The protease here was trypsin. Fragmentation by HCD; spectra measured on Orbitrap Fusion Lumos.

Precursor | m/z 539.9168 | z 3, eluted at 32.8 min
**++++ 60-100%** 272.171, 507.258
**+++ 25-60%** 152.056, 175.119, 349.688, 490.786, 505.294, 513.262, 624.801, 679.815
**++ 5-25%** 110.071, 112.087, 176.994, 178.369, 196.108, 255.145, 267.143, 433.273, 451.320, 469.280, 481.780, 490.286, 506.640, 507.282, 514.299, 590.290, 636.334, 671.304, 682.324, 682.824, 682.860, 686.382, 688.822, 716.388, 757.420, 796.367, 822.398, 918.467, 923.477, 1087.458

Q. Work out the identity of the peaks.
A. y(1) +R = 175.12; y(2) +P = 272.17; b(2) +(tmtpro)-AE = 505.29; b(3) +M = 636.33; b(5) +AD = 822.40; b(8)²⁺ +SNR = 590.29; y(2)-NH3 = 255.15; y(6)-H3PO4²⁺ = 349.69; b(9)-H3PO4²⁺ = 624.80; precursor-H3PO4³⁺ = 507.26; imm(R-NH3) = 112.09

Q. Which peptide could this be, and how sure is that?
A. (tmtpro)-AEMADSNRS(ph)PR
Reliability: secure

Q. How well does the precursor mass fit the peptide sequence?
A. The error is -1.0 ppm, given a calculated m/z of 539.9174.

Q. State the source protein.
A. DNA (cytosine-5)-methyltransferase 1 (Dnmt1, P13864), residues 117 to 127.

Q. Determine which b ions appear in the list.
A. b2, b3, b5 and b8.